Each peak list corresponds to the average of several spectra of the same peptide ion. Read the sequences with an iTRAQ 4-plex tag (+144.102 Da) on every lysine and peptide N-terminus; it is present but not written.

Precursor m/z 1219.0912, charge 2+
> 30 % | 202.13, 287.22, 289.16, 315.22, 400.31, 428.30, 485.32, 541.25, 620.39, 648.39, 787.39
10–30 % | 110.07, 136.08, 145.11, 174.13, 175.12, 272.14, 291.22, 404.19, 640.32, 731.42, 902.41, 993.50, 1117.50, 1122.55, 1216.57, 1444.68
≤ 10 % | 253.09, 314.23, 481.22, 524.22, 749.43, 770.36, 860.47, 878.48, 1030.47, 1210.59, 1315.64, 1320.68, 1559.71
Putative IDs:
- GILGYTEDEVVSQDFVHDNR: 99%
Modifications: only the fixed ones; Chemical formula: C103[13C]3H161N28[15N]O37; Backbone bonds with an ion: 19 of 19
Labelled peaks:
  110.07 H immonium
  136.08 Y immonium
  145.11 cleaved tag
  174.13 a1
  175.12 y1
  202.13 b1
  253.09 HD internal
  272.14 y2-NH3
  287.22 a2
  289.16 y2
  315.22 b2
  400.31 a3
  404.19 y3
  428.30 b3
  485.32 b4
  524.22 y4-NH3
  541.25 y4
  620.39 a5
  640.32 y5
  648.39 b5
  731.42 b6-H2O
  749.43 b6
  770.36 y6-NH3
  787.39 y6
  860.47 b7-H2O
  878.48 b7
  902.41 y7
  993.50 b8
  1030.47 y8
  1117.50 y9
  1122.55 b9
  1210.59 precursor-NH3++
  1216.57 y10
  1315.64 y11
  1320.68 b11
  1444.68 y12
  1559.71 y13

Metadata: The origin of the sample is Plasmodium falciparum. Fragmentation method: HCD.